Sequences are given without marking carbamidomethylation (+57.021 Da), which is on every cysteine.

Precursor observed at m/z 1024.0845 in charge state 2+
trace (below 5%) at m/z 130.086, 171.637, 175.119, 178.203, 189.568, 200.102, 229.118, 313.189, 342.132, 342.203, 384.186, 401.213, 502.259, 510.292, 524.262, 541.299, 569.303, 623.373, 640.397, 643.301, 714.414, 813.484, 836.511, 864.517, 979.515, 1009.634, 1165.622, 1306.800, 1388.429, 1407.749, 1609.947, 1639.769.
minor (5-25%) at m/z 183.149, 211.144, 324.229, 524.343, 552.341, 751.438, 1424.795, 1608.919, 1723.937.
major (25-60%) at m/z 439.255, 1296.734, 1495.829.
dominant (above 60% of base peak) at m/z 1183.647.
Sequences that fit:
1) PLLDIAQLPSWVVITPER, probability 99%
Modifications: none
Molecular formula: C96H155N23O26
Calculated monoisotopic mass: 2046.1514 Da
Intensity explained: 90%
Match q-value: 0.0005
Protein: Piwi-like protein Siwi (LOC113497222, A0A7E5VWI4)
Protein positions: 527-544
Organism: Trichoplusia ni
Precursor neutral mass: 2046.154 Da
Order taken from the database: P1-L2, P9-W11, V13-I14, P16-E17
Fragment matches:
y1 175.119
a2 183.149
internal AQ 200.102
b2 211.144
internal LD 229.118
internal IAQ 313.189
b3 324.229
internal LLD 342.203
y3-NH3 384.186
y3 401.213
b4 439.255
y4 502.259
a5 524.343
b5 552.341
b6 623.373
y6 714.414
b7 751.438
y7 813.484
b8 864.517
y10 1183.647
y11 1296.734
y12-NH3 1407.749
y12 1424.795
y13 1495.829
y14 1608.919
y15 1723.937

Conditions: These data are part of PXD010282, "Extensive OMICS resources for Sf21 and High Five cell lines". Species listed for the study: Spodoptera frugiperda and Trichoplusia ni. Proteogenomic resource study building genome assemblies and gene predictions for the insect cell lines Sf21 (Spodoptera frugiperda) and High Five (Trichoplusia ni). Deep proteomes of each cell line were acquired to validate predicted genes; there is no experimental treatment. Recorded for this sample: strain: High Five; material: cells; extract: tryptic peptides, high pH reversed-phase prefractionated; method: MaxQuant Andromeda peak list, HCD FTMS. Proteins were cut into peptides with trypsin. Fragment peaks have been charge-reduced to 1+ wherever their charge could be determined.